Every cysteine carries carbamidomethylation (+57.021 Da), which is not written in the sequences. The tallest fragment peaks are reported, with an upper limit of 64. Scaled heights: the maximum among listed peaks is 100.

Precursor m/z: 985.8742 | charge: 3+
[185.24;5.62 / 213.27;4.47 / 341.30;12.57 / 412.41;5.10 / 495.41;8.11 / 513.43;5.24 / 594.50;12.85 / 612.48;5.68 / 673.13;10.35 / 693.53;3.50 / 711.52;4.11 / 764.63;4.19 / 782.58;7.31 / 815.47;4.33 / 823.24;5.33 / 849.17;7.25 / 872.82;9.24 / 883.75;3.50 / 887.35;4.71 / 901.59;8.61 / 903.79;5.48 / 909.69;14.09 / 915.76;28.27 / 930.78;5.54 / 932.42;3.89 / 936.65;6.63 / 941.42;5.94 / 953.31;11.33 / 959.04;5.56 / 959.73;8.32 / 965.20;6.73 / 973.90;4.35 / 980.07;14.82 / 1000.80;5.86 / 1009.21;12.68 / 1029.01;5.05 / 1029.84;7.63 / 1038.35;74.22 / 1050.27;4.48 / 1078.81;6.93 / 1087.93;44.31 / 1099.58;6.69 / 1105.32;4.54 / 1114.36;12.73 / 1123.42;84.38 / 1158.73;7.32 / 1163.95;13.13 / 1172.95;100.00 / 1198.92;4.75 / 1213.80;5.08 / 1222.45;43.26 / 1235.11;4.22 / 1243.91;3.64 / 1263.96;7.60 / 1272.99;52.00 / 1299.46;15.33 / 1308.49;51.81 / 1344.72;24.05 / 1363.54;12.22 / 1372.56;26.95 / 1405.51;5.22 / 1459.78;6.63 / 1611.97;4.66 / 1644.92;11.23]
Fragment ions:
901.59	y9
1158.73	y11 +TR
1344.72	y13 +GE
673.13	y13++
1459.78	y14 +D
1644.92	y16 +GK
823.24	y16++
887.35	y17++ +K
930.78	y18++ +S
959.04	y19++ +G
1038.35	y21++ +GT
1087.93	y22++ +V
1123.42	y23++ +A
1172.95	y24++ +V
1222.45	y25++ +V
815.47	y25+++
1272.99	y26++ +T
1308.49	y27++ +A
872.82	y27+++
1372.56	y28++ +Q
953.31	y29+++ +L
213.27	b2 +VL
341.30	b3 +Q
412.41	b4 +A
513.43	b5 +T
612.48	b6 +V
711.52	b7 +V
782.58	b8 +A
1611.97	b17
1405.51	b29++
1114.36	y23-H2O++
1163.95	y24-H2O++
1299.46	y27-H2O++
1363.54	y28-H2O++
495.41	b5-H2O
594.50	b6-H2O
693.53	b7-H2O
764.63	b8-H2O
185.24	a2
980.07	precursor-H2O+++
Putative peptide: VLQATVVAVGTGSKGKDGETRPVSVSVGEK [0.99]
Modified residues: none | Elemental formula: C126H219N37O44 | Mass error: -1.0 ppm | Taxon: Pogona vitticeps | Precursor neutral mass: 2954.601 Da | Order not fixed by the main ion series: G10-T11, G15-K16, G18-E19, T20-R21, P22-E29

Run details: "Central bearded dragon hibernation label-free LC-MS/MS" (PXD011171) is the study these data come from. Sample source (organism): Pogona vitticeps. Cleavage enzyme: trypsin. The instrument was Orbitrap Fusion Lumos. Fragments were measured at unit resolution, so match them within 0.5 m/z.